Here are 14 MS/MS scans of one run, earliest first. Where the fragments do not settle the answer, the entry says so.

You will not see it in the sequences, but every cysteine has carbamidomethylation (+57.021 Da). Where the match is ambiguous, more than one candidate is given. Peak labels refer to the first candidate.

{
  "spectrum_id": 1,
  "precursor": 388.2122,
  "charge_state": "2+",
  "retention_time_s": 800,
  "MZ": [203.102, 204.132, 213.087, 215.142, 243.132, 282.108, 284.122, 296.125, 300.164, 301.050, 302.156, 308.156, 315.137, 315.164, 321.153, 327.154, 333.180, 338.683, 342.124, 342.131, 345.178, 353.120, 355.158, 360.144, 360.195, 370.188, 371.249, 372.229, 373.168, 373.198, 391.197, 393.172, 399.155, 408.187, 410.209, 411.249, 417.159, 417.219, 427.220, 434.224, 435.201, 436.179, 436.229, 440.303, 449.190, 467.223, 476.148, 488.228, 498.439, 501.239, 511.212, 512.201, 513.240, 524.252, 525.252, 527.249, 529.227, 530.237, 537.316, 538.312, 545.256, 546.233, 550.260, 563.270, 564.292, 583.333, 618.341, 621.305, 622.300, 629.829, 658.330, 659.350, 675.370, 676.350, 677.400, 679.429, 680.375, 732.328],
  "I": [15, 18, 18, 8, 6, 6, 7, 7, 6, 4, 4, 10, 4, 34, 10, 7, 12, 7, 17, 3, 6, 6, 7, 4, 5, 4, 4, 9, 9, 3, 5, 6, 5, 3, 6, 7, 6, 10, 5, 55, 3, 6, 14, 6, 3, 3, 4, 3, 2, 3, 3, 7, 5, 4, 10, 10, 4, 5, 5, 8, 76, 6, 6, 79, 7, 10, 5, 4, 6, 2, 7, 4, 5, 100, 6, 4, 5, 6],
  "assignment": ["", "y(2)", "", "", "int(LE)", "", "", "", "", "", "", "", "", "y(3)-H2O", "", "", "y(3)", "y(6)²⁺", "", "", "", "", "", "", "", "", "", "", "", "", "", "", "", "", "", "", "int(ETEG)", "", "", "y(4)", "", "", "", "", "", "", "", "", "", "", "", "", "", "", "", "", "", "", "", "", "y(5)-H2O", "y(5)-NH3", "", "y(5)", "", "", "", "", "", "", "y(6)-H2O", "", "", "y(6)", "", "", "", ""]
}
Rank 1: VLETEGK - 98%
Bond coverage: 5 of 6

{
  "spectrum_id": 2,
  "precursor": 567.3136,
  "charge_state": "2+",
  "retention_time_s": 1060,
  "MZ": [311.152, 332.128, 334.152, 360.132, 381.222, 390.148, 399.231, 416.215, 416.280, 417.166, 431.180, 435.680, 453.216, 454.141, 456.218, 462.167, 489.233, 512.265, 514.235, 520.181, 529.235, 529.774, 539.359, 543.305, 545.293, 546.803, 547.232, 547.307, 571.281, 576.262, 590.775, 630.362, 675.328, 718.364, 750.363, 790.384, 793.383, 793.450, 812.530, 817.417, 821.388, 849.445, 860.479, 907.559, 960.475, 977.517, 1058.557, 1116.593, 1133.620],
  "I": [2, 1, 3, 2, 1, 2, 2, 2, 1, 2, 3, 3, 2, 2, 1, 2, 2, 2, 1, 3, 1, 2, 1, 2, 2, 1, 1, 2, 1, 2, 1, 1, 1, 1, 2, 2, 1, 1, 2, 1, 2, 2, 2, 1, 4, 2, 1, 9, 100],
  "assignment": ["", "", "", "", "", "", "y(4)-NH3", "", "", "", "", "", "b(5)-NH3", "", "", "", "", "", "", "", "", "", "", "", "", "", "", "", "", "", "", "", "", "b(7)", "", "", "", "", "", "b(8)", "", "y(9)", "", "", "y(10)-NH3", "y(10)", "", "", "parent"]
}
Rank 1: RQGAGTFVAAR - 90%
Bond coverage: 4 of 10

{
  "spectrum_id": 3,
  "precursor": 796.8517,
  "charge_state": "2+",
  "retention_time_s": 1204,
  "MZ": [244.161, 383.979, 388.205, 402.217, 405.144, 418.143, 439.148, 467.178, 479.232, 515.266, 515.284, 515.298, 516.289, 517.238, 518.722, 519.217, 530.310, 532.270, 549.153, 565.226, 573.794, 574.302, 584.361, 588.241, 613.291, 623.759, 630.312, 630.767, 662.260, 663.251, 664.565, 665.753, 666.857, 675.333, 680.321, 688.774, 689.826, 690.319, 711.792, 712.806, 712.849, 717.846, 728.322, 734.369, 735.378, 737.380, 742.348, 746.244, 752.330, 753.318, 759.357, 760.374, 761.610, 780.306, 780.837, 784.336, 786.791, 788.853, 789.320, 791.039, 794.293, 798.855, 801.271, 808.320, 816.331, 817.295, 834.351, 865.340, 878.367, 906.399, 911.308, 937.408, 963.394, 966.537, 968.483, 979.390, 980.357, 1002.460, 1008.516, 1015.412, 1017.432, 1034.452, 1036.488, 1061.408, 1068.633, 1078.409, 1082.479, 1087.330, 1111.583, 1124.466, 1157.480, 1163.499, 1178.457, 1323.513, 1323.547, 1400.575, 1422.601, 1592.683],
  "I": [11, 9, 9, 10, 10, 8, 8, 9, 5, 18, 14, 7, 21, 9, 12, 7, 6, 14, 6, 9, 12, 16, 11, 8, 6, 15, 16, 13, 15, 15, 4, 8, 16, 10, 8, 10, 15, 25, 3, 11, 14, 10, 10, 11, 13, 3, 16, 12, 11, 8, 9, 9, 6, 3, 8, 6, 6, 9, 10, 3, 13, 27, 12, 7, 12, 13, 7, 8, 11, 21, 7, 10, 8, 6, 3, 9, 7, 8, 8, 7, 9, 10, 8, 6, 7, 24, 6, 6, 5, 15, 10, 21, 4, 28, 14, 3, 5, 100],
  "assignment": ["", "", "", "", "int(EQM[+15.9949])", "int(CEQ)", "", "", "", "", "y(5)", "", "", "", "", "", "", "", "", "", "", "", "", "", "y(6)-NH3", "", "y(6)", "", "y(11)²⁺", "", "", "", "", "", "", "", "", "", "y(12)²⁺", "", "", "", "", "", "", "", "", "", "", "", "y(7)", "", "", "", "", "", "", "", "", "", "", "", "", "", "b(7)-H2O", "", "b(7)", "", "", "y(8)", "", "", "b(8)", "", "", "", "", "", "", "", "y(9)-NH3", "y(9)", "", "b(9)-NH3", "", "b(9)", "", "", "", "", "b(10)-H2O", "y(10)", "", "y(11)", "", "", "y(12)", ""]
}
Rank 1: VAVCEQM[+15.9949]EDPAEAK - 99%
Bond coverage: 8 of 13

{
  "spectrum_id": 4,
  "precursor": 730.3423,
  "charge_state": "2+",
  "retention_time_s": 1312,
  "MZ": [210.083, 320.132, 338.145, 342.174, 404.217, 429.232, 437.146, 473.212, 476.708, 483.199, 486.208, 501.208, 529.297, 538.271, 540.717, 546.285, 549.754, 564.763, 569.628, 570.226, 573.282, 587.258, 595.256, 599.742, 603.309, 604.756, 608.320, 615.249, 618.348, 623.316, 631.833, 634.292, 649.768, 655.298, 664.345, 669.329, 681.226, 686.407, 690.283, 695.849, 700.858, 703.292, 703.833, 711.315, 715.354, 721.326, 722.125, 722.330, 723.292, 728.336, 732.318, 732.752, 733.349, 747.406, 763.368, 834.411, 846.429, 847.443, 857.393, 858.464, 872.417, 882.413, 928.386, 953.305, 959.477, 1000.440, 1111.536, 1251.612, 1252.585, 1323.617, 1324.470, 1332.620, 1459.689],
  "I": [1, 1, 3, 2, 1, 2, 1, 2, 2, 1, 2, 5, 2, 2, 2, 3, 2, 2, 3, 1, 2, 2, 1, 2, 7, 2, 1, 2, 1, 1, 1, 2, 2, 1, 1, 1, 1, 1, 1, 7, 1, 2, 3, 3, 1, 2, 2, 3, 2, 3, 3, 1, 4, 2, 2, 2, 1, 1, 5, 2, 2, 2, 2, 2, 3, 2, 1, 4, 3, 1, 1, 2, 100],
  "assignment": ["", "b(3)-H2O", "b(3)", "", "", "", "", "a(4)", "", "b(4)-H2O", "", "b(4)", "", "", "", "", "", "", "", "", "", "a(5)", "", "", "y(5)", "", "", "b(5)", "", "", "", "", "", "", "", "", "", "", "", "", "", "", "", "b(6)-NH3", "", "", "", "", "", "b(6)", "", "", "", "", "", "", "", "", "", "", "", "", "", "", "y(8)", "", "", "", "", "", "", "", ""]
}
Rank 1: HAEYNLEPETTR - 90%
Bond coverage: 5 of 11

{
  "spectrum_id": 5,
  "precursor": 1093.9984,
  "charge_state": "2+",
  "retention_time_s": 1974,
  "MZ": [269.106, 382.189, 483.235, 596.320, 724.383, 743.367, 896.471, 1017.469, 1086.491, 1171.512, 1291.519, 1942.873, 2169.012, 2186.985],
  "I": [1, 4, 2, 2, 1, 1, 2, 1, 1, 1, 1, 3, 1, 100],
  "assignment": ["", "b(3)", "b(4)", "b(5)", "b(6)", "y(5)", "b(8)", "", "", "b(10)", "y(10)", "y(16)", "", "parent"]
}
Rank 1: LMHTLQTACDTGDYELYR - 90%
Bond coverage: 8 of 17

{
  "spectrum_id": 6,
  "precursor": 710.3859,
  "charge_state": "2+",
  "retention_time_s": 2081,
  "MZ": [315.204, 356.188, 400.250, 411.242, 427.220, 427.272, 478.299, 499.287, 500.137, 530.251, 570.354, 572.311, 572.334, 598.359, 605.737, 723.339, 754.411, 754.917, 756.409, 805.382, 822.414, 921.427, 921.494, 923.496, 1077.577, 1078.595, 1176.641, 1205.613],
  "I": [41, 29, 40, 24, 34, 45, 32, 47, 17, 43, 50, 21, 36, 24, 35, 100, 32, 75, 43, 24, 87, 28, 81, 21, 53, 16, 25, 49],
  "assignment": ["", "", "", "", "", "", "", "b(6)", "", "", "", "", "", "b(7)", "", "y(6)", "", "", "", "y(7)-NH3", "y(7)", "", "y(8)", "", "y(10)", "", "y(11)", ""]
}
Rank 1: ATAVGVVVADQSFR - 90%
Bond coverage: 5 of 13

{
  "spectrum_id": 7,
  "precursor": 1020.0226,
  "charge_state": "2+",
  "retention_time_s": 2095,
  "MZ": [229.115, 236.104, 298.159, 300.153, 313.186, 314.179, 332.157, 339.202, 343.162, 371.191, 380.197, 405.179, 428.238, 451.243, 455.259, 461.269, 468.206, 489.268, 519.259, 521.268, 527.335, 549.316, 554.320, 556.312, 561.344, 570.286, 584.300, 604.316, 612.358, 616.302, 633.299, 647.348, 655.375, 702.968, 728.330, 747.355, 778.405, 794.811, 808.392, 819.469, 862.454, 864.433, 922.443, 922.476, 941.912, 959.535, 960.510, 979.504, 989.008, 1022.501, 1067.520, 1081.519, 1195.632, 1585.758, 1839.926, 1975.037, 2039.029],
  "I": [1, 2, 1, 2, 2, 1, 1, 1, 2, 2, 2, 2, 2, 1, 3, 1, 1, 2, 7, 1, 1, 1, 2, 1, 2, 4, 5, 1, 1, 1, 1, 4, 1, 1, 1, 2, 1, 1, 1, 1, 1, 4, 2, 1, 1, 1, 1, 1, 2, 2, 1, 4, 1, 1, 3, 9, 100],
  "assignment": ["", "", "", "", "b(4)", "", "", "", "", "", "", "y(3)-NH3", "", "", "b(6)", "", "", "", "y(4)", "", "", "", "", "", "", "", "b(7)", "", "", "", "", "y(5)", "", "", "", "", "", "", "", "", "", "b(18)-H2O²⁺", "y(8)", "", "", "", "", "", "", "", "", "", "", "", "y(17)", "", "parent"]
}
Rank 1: AAGIAAEVYLGTSGMKPQM[+15.9949]K - 90%
Bond coverage: 7 of 19

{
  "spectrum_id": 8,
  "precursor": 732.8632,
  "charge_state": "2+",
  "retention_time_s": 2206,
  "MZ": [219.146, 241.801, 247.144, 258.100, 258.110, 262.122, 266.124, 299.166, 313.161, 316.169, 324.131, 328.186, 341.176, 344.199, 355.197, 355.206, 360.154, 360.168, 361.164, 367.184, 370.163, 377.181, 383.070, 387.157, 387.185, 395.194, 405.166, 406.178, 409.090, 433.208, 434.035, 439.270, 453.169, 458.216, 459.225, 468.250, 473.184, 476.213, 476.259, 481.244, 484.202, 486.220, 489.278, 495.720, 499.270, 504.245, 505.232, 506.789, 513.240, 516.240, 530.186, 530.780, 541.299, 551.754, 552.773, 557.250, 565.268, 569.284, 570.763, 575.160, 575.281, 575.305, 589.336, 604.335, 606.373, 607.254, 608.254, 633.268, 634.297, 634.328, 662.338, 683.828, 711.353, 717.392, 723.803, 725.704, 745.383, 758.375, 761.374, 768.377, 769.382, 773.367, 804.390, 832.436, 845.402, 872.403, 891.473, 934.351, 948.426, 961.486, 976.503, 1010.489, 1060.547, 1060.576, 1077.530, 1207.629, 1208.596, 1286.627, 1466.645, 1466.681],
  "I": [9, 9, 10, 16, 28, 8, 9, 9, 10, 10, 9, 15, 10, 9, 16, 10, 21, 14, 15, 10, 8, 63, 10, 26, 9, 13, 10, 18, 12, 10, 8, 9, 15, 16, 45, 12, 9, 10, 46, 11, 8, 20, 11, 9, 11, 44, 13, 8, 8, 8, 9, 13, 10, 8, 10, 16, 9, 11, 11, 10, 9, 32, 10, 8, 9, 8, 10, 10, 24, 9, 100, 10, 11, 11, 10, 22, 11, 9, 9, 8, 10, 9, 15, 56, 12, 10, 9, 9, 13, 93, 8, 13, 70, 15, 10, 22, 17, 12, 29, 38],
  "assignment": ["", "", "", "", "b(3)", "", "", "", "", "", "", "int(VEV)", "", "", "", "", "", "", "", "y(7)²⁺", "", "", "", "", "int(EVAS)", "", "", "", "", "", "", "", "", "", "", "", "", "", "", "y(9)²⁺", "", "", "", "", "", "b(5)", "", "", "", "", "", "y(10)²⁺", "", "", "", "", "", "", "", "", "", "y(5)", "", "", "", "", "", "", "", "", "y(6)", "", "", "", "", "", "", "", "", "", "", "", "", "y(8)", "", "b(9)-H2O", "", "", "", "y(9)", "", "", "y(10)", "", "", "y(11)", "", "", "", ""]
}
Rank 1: GEAFVEVASLDEAK - 99%
Bond coverage: 7 of 13

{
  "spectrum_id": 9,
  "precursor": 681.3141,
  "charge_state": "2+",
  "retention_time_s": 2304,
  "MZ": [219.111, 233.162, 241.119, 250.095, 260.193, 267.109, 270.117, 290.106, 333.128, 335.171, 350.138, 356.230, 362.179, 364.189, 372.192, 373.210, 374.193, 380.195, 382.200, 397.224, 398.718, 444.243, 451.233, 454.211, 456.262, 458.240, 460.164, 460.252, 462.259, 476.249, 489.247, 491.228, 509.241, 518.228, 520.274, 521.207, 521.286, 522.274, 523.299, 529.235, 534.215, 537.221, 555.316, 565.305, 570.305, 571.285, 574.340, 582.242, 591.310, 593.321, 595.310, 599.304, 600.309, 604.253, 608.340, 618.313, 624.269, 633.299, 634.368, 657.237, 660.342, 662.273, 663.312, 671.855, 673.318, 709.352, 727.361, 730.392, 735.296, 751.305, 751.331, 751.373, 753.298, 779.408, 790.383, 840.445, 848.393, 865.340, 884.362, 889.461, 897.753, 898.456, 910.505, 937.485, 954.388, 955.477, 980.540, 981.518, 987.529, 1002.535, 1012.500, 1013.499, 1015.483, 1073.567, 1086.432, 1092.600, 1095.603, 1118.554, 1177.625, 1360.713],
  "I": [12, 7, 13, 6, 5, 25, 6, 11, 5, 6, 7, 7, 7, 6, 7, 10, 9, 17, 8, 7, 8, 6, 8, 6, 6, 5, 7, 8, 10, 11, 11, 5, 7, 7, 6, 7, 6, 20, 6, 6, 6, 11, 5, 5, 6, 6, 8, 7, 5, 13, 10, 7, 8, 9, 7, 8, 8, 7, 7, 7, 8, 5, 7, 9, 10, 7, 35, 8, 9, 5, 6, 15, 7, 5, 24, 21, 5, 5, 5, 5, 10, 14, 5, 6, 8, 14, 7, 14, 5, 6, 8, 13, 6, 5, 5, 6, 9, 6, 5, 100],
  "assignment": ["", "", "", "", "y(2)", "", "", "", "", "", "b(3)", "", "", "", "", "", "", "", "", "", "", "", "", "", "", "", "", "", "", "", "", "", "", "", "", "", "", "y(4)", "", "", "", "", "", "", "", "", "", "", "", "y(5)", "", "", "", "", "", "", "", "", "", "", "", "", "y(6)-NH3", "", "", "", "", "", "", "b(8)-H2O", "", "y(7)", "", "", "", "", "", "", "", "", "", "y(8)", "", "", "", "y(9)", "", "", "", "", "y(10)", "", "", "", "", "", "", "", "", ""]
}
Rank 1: GYEGGFASAMMLK - 90%
Bond coverage: 7 of 12
Probable co-eluting peptide: HEIAFQLFEPK (2+), giving 267.11: b(2), 373.21: y(3), 380.20: b(3), 451.23: b(4), 520.27: y(4)

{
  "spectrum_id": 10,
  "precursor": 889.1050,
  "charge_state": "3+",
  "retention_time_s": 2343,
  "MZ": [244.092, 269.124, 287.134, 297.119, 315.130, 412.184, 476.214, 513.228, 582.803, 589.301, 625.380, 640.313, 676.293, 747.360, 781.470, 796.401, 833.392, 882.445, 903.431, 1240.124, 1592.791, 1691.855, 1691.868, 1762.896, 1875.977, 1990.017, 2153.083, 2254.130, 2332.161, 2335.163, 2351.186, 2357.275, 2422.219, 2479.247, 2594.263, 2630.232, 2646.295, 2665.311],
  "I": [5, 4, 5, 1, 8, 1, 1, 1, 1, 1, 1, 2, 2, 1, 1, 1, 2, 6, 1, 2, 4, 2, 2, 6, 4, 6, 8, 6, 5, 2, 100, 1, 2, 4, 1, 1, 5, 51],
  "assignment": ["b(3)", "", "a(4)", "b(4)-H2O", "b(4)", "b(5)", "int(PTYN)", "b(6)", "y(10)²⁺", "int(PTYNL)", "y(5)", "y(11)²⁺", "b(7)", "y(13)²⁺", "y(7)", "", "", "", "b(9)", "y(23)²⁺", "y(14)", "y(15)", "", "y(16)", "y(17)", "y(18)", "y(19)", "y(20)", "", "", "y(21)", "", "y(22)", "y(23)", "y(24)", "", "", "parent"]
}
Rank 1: ADGAPTYNLAVVVDDHDMGVTHVIR - 99%
Bond coverage: 16 of 24

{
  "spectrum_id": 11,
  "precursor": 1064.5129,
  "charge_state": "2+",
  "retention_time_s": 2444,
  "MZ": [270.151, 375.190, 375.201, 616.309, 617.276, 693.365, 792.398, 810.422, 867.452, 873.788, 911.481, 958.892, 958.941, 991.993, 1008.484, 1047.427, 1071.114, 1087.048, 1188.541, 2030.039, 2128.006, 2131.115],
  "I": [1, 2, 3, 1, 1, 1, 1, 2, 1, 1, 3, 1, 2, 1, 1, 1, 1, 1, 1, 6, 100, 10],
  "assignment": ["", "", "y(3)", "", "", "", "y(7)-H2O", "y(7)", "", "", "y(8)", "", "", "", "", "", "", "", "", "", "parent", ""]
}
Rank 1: LVWDSLDSDWTGQLHAER - 60%

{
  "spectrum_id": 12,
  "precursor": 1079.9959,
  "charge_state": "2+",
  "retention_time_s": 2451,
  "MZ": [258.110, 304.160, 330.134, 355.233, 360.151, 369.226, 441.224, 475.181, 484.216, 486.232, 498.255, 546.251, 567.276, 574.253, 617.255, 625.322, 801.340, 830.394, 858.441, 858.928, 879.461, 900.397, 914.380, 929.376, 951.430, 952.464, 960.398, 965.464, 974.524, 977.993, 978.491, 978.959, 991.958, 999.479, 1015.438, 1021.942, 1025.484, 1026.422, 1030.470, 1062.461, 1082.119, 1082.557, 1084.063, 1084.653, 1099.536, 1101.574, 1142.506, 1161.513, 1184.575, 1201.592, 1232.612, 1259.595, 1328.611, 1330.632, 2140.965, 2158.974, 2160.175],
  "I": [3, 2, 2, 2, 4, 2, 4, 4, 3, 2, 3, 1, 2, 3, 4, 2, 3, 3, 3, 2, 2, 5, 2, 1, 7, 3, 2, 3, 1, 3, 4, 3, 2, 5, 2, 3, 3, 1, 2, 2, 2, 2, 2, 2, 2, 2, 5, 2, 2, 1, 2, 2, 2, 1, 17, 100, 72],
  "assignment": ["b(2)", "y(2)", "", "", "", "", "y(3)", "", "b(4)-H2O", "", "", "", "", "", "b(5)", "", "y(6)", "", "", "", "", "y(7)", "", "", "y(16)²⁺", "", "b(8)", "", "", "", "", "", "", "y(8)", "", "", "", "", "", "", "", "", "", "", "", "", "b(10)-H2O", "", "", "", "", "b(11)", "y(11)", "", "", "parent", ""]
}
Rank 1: EQPFDDVETVVVDNMHER - 90%
Bond coverage: 9 of 17

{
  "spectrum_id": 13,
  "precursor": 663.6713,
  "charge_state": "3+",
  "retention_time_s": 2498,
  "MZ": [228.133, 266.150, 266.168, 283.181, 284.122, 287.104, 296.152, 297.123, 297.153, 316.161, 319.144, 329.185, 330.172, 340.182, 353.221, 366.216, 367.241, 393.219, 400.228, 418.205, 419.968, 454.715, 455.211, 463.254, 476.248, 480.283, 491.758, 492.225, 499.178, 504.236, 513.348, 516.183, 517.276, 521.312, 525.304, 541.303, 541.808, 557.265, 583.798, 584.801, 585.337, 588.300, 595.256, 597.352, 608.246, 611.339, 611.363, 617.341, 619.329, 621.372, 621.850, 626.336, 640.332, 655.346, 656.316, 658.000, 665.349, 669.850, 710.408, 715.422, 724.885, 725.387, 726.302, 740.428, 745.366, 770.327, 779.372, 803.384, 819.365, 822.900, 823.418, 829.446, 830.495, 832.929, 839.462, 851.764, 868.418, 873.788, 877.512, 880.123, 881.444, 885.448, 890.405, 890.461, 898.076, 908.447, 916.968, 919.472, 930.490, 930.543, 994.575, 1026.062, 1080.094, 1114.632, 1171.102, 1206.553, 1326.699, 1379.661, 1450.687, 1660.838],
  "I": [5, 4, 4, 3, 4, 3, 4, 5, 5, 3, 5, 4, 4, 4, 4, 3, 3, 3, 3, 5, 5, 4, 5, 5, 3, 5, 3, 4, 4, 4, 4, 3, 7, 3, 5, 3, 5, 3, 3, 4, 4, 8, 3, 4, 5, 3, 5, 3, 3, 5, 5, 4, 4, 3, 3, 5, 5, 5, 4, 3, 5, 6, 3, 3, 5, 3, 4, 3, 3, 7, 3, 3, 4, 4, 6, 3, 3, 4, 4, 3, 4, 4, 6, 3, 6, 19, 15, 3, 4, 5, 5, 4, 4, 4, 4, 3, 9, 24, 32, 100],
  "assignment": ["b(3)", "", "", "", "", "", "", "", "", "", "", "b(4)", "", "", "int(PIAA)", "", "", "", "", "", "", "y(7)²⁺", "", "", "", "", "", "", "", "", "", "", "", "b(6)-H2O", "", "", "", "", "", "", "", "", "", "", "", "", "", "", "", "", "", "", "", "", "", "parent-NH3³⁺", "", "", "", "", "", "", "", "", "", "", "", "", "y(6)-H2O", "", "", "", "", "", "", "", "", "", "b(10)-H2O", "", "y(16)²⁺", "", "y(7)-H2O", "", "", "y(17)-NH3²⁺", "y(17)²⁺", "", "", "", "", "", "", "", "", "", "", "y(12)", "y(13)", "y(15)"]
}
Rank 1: GVATPIAALTADAFDEDRR - 90%
Bond coverage: 6 of 18

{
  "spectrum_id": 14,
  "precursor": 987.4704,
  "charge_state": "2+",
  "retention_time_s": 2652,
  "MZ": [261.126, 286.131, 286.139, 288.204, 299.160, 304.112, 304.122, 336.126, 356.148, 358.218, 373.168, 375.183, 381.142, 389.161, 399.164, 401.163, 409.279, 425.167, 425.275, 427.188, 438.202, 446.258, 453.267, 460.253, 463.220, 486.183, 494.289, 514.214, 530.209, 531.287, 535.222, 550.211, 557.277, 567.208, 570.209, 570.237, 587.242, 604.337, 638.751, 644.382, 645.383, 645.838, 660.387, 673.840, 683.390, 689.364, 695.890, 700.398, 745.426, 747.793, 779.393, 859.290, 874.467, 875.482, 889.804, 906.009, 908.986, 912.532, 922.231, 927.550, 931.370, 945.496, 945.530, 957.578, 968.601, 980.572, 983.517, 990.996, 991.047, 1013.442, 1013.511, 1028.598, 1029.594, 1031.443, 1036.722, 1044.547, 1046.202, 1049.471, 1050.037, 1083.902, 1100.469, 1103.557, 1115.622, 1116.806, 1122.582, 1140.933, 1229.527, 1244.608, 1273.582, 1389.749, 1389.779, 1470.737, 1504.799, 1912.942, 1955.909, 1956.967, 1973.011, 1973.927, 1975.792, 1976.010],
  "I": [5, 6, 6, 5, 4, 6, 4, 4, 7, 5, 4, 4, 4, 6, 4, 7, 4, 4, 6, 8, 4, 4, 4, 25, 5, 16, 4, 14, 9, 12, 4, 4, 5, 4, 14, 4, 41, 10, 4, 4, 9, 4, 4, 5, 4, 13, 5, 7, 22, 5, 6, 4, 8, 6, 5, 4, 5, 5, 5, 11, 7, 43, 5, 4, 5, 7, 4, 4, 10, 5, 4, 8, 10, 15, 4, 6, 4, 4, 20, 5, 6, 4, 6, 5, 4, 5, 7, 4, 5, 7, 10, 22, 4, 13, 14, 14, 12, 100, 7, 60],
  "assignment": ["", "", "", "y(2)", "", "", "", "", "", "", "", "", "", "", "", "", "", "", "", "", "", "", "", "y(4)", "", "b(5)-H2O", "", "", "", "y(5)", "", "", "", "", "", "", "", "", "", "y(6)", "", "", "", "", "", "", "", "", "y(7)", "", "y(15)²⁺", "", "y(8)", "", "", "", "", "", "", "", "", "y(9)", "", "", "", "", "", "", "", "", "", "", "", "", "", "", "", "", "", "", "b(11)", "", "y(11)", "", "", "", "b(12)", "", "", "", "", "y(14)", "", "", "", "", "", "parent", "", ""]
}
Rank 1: AESESPEEAVAETLAGDLR - 99%
Bond coverage: 10 of 18

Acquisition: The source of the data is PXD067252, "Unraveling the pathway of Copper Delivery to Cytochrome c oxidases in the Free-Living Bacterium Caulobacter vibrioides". Species sampled: Caulobacter vibrioides NA1000. The sample: strain: NA1000; material: whole cells. The protease here was trypsin. Analysis was carried out on timsTOF Pro.